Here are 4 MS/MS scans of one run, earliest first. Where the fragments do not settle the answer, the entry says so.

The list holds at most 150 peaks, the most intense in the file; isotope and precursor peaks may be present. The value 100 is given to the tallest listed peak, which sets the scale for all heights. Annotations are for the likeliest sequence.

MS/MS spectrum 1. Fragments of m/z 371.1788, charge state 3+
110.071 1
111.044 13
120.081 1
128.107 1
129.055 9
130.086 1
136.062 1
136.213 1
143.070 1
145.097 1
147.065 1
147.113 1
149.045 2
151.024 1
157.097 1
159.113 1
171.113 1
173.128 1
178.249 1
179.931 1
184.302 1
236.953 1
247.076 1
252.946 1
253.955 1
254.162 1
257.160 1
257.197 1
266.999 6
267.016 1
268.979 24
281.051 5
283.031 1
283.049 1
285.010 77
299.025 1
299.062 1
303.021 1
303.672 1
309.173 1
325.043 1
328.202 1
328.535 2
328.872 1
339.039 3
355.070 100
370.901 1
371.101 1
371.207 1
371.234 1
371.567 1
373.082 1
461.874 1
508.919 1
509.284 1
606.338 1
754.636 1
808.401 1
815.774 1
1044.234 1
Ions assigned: 606.34 y5, 110.07 immonium H, 147.11 y1, 808.40 y7, 130.09 y1-NH3, 509.28 y4, 303.67 y5++, 145.10 a2, 257.16 y2-H2O
Sequence: ATMDSPPHQK
Match probability: 0.60

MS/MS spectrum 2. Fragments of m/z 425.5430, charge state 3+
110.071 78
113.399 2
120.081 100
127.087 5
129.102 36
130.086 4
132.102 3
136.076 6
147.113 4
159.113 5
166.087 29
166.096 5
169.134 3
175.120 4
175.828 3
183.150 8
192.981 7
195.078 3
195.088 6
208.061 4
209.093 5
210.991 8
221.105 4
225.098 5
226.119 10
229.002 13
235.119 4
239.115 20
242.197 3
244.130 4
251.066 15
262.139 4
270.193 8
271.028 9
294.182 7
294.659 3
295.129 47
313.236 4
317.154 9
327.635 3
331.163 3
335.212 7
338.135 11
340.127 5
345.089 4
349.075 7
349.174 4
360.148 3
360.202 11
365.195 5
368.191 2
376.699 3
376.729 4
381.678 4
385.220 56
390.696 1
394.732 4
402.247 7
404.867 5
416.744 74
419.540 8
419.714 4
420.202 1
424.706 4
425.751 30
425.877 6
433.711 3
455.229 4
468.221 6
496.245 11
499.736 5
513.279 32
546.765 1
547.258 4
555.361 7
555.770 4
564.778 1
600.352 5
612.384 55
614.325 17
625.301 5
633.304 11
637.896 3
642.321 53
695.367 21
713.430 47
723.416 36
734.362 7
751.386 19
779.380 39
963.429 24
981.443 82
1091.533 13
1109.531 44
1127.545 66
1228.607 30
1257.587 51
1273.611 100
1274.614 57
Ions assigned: 120.08 immonium F, 981.44 b8, 110.07 immonium H, 1274.61 parent, 385.22 b3, 642.32 b5, 1109.53 b9, 779.38 b6, 513.28 b4, 166.09 y1, 963.43 b8-H2O, 751.39 a6, 614.33 a5, 1091.53 b9-H2O, 633.30 y5, 496.25 y4, 317.15 y5++, 270.19 b2, 419.54 parent-H2O+++, 294.18 y2, 468.22 int. HSDK, 625.30 b5-NH3, 340.13 int. HSD, 225.10 int. HS, 127.09 b2-NH3++, 244.13 int. DK, 381.68 y6++, 433.71 b7++, 331.16 int. SDK, 242.20 a2, 368.19 b3-NH3
Sequence: RLDQEHSDKF
Match probability: 0.99
PTMs: none; Formula: C54H83N17O19; Organism: Homo sapiens

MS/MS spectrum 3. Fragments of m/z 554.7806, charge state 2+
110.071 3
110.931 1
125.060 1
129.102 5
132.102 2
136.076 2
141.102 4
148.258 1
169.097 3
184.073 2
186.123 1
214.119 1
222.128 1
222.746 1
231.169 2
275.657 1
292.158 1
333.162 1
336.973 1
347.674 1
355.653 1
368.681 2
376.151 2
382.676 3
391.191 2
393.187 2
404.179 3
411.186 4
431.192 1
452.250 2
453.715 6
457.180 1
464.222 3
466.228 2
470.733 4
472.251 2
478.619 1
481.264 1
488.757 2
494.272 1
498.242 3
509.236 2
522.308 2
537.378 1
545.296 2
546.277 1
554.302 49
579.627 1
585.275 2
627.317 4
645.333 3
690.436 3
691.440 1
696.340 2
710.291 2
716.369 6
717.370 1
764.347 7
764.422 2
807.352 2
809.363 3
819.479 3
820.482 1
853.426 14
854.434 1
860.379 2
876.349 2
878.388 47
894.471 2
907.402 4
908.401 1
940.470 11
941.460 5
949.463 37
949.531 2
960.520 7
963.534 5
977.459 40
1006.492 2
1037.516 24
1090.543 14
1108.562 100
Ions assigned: 878.39 b9, 977.46 b10, 949.46 a10, 1037.52 y10, 853.43 y8, 940.47 y9, 764.35 b7, 716.37 y7, 141.10 a2, 411.19 b8++, 470.73 y9++, 645.33 y6, 382.68 b7++, 464.22 b5, 110.07 immonium H, 169.10 b2, 393.19 b4, 136.08 immonium Y, 132.10 y1, 860.38 b9-H2O, 231.17 y2, 214.12 int. GGV, 717.37 y7 M+1, 854.43 y8 M+1
Sequence: APSHAYHGGVL
Match probability: 0.99
PTMs: none; Formula: C50H73N15O14; Organism: Homo sapiens

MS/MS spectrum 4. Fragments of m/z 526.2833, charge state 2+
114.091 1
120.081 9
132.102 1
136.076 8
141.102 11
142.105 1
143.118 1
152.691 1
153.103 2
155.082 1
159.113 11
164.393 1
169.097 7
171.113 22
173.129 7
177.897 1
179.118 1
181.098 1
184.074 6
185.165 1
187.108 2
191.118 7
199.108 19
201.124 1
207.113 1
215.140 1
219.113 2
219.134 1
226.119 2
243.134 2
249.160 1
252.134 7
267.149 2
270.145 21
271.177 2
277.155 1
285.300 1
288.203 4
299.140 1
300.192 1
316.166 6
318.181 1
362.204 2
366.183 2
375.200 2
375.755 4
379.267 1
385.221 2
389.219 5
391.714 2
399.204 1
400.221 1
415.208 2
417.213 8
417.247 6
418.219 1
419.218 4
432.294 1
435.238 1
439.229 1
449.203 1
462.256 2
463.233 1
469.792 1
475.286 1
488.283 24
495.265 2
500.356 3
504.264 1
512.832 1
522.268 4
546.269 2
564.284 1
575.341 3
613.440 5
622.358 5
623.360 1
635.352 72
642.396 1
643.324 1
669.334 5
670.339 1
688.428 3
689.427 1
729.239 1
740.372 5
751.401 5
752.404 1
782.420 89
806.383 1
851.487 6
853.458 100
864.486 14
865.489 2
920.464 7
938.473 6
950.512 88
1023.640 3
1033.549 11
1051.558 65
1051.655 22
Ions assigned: 853.46 y7, 782.42 y6, 950.51 y8, 635.35 y5, 1051.56 parent, 488.28 y4, 171.11 a2, 270.15 b3, 199.11 b2, 141.10 int. PA-CO, 120.08 immonium F, 417.21 b4, 191.12 int. AF-CO, 169.10 int. PA, 920.46 b8, 252.13 b3-H2O, 316.17 int. PAF, 417.25 y3, 389.22 a4, 288.20 y2, 391.71 y6++, 546.27 b5-H2O, 271.18 y2-NH3, 366.18 int. AFF, 219.11 int. AF, 318.18 y5++, 564.28 b5, 463.23 int. PAFF, 399.20 b4-H2O, 400.22 y3-NH3, 181.10 b2-H2O, 132.10 y1, 114.09 y1-H2O, 142.11 int. PA-CO M+1, 418.22 b4 M+1
Sequence: TPAFFAERL
Match probability: 0.99
PTMs: none; Formula: C50H74N12O13; Organism: Homo sapiens
Further peaks fit a co-eluting peptide: SVLEFLSQK, charge 2, m/z 525.80; its peaks: 187.11 b2, 300.19 b3, 362.20 y3, 475.29 y4, 622.36 y5, 751.40 y6, 864.49 y7

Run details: Sample origin: Homo sapiens. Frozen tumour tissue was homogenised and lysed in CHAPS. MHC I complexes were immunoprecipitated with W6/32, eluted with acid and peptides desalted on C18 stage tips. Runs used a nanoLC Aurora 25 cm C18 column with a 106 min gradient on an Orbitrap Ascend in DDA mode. Sample details: material: primary tumor tissue (colon); clinical group: gastrointestinal stromal tumor; extract: HLA class I peptides (W6/32 immunoprecipitation). Prep note: protease digestion skipped. Run on Orbitrap Ascend.